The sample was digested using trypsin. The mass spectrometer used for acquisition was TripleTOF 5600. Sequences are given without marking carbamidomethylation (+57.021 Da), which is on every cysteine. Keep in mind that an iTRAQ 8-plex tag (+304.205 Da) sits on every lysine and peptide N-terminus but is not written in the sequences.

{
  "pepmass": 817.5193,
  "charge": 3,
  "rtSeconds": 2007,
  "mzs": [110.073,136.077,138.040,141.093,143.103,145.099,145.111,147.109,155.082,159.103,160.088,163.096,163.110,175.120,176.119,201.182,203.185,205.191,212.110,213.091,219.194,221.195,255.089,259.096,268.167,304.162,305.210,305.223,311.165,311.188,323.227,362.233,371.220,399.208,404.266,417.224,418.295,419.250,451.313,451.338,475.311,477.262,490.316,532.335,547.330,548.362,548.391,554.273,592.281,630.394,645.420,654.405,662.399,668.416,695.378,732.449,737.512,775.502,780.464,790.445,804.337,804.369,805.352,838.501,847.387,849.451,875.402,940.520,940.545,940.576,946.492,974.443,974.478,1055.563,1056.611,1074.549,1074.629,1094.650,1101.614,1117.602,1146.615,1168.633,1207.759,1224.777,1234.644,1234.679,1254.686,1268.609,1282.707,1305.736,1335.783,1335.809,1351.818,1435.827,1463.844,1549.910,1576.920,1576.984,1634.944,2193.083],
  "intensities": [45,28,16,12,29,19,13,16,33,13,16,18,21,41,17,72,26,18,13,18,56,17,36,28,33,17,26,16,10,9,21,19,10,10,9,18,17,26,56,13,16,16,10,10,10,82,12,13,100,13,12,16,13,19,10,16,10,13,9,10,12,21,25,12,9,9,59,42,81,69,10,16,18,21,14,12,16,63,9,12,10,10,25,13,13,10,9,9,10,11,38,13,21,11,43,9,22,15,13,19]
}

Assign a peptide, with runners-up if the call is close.
KLEDLQQLVLNPK (secure)

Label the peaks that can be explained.
intact tag 305.210
y(1) 451.313
b(3)++ 490.316
y(2) 548.362
y(3) 662.399
b(6)++ 668.416
b(7)++ 732.449
b(1) 737.512
y(4) 775.502
b(8)-NH3++ 780.464
b(9)++ 838.501
b(4) 1094.650
b(5) 1207.759
b(6) 1335.809
b(7) 1463.844
b(8) 1576.920

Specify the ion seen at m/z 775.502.
For m/z 775.502, the assignment is y(4): the last 4 residues (LNPK), charge 1+.

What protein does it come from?
Tetratricopeptide SHNi-TPR domain-containing protein (Ahy_B05g079494, A0A444Z9Z3), residues 449 to 461; number of other genes with the same peptide: 1.